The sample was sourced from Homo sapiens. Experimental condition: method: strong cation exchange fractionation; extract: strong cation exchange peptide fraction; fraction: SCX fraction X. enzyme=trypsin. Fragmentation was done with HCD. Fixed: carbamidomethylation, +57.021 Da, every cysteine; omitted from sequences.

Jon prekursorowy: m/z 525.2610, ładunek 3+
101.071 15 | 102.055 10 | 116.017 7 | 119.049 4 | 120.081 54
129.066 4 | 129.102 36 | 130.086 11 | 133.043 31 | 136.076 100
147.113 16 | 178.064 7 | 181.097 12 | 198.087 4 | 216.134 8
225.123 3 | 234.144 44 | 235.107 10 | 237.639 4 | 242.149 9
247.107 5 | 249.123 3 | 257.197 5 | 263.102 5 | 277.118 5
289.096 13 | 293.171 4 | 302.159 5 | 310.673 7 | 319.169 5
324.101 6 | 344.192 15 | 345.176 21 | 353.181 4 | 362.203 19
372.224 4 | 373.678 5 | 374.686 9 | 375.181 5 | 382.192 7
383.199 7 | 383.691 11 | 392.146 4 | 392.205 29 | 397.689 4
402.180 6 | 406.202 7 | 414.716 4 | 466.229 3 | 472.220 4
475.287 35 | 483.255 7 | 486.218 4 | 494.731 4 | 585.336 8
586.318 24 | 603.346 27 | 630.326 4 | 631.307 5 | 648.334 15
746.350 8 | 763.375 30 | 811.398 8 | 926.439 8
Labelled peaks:
147.113 → y1
234.144 → y2
362.203 → y3
475.287 → y4
603.346 → y5
763.375 → y6
382.192 → y6++
926.439 → y7
257.197 → b2
129.102 → b2++
372.224 → b3
648.334 → b5
811.398 → b6
406.202 → b6++
486.218 → b7++
130.086 → y1-NH3
216.134 → y2-H2O
344.192 → y3-H2O
345.176 → y3-NH3
585.336 → y5-H2O
586.318 → y5-NH3
293.171 → y5-H2O++
746.350 → y6-NH3
373.678 → y6-NH3++
630.326 → b5-H2O
631.307 → b5-NH3
397.689 → b6-NH3++
235.107 → int DF-CO
242.149 → int QL
249.123 → int FE-CO
263.102 → int DF
277.118 → int FE
289.096 → int CQ
324.101 → int YC
392.146 → int DFE
402.180 → int CQL
101.071 → imm Q
102.055 → imm E
120.081 → imm F
133.043 → imm C(cam)
136.076 → imm Y
Match: KKDFEYCQLQSK, probability 99%
Modified residues: only the fixed ones; Calculated mass: 1572.7606 Da; Precursor error: +0.3 ppm; Backbone bonds with an ion: 9 of 11; Protein match: Myosin-3 (MYH3, P11055); Location: 1083-1094; Species: Homo sapiens; Precursor neutral mass: 1572.761 Da; Order not fixed by the main ion series: F4-E5